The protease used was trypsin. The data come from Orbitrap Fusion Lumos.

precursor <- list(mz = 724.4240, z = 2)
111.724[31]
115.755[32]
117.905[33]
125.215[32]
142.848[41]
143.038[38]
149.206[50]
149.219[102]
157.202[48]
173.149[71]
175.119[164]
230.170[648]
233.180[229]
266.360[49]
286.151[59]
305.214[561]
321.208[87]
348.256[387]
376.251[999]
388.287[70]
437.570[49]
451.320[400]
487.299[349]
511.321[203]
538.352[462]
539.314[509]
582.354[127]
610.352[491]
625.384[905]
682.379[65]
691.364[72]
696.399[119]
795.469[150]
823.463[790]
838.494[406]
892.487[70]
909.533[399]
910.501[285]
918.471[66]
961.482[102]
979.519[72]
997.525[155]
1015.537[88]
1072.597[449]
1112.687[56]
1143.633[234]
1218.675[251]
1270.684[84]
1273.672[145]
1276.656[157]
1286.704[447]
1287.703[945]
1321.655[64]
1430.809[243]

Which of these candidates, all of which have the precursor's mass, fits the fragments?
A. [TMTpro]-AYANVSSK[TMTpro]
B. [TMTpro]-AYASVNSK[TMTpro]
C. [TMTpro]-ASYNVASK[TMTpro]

Choice A, [TMTpro]-AYANVSSK[TMTpro]. b and y ions matched in the spectrum: 12 for A, 10 for B and 6 for C.

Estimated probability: 0.99
Annotated peaks:
- tag ion, 305.21
- a1, 348.26
- b1, 376.25
- y1, 451.32
- a2, 511.32
- y2, 538.35
- b2, 539.31
- a3, 582.35
- b3, 610.35
- y3, 625.38
- a5, 795.47
- b5, 823.46
- y5, 838.49
- b6-18, 892.49
- y6, 909.53
- b6, 910.50
- b7-18, 979.52
- b7, 997.53
- y7, 1072.60